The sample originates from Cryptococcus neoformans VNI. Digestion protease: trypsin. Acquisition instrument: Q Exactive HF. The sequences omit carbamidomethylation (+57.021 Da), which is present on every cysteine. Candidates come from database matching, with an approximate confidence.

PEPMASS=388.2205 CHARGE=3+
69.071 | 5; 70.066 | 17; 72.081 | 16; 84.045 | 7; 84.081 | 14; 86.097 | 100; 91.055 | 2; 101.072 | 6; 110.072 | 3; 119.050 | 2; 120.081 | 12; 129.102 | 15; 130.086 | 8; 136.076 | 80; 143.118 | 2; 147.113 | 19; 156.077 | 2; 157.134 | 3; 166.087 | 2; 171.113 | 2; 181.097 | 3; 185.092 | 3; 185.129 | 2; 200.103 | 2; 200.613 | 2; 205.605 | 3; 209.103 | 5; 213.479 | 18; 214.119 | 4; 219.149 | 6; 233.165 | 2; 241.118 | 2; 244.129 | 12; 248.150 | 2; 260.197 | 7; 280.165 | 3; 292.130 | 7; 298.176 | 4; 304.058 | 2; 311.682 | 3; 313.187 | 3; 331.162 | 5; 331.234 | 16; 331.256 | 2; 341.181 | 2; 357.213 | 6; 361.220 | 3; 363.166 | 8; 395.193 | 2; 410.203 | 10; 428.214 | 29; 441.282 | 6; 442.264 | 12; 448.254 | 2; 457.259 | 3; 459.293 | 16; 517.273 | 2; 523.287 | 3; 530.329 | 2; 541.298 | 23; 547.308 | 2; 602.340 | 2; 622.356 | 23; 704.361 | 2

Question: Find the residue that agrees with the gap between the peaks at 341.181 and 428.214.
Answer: Measured gap 87.033 versus residue mass 87.032: a match to serine (S).

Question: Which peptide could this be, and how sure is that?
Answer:
- KDPSIYQAIK (0.99)

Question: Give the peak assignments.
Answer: P immonium = 70.066, Q-17 immonium = 84.045, K-17 immonium = 84.081, L/I immonium = 86.097, Q immonium = 101.072, y1-18 = 129.102, y1-17 = 130.086, Y immonium = 136.076, y1 = 147.113, int AI-28 = 157.134, int PS = 185.092, int AI = 185.129, int QA = 200.103, b4-18(2+) = 205.605, b2 = 244.129, y2 = 260.197, int PSI-18 = 280.165, int YQ = 292.130, int PSI = 298.176, y5(2+) = 311.682, a3 = 313.187, y3 = 331.234, b3 = 341.181, int YQA = 363.166, b4-18 = 410.203, b4 = 428.214, y4-18 = 441.282, y4-17 = 442.264, y4 = 459.293, b5-18 = 523.287, b5 = 541.298, y5 = 622.356, b6 = 704.361

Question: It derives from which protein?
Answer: Argonaute (CNAG_04609, J9VW13), residues 590 to 599.

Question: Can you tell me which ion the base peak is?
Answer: The ion L/I immonium gives the peak at m/z 86.097; it corresponds to the immonium ion of leucine or isoleucine.

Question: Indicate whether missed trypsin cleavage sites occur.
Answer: Yes: after K1 (1 in all).